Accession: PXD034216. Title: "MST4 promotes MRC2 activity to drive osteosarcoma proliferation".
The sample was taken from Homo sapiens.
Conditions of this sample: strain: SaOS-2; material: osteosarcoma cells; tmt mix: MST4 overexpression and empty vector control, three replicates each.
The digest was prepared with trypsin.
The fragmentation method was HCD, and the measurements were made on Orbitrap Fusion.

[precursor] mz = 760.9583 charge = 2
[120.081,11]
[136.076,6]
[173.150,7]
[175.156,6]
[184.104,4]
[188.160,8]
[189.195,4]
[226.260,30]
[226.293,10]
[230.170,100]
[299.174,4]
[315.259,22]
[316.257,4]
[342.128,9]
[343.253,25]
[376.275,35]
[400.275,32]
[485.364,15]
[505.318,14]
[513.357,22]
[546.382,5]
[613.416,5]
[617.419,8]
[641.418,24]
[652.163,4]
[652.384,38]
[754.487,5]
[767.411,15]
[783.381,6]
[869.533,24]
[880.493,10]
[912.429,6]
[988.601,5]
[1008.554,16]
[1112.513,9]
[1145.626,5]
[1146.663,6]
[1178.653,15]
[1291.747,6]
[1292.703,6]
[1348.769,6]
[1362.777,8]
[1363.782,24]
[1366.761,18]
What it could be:
1. [TMT6plex]-LGIQLDFEK[TMT6plex]: very strong
PTMs: a TMT 6/10/11-plex tag on the N-terminus and a TMT 6/10/11-plex tag on K9
Chemical formula: C65[13C]8H119N13[15N]2O19
Calculated mass: 1519.9016 Da
Precursor error: +0.3 ppm
Bond coverage: 8 of 8
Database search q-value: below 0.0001
Taxon: Homo sapiens
Precursor neutral mass: 1519.902 Da
Order not fixed by the main ion series: none
Assignments: 120.08 -> imm. F, 230.17 -> tag ion, 315.26 -> a1, 343.25 -> b1, 376.28 -> y1, 400.28 -> b2, 485.36 -> a3, 505.32 -> y2, 513.36 -> b3, 641.42 -> b4, 652.38 -> y3, 767.41 -> y4, 869.53 -> b6, 880.49 -> y5, 1008.55 -> y6, 1145.63 -> b8, 1178.65 -> y8